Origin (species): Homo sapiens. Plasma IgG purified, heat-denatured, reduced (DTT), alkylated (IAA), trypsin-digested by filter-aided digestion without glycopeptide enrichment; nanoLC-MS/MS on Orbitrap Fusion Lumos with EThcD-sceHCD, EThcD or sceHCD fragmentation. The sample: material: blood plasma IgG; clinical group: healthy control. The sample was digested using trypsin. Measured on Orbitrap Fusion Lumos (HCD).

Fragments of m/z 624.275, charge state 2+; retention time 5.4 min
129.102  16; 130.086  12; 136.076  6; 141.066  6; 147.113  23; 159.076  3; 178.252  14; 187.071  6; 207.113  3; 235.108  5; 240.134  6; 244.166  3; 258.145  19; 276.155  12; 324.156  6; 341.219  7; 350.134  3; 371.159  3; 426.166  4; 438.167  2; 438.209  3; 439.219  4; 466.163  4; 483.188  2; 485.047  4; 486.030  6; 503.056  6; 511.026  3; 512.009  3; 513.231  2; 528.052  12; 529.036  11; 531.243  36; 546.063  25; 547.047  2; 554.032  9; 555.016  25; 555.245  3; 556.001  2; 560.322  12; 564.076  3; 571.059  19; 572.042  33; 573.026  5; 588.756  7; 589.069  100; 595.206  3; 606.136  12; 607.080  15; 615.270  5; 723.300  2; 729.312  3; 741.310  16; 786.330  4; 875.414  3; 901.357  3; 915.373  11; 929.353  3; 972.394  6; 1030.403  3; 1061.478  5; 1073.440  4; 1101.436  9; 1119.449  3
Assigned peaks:
m/z 147.113: y1
m/z 276.155: y2
m/z 439.219: y3
m/z 531.243: b5
m/z 972.394: b8
m/z 1101.436: b9
m/z 129.102: y1-H2O
m/z 130.086: y1-NH3
m/z 258.145: y2-H2O
m/z 786.330: y6-H2O
m/z 513.231: b5-H2O
m/z 1073.440: a9
m/z 615.270: prec-H2O++
m/z 136.076: imm Y
Assignment: SDQLSDYYEK (50%)
Measured neutral mass: 1246.535 Da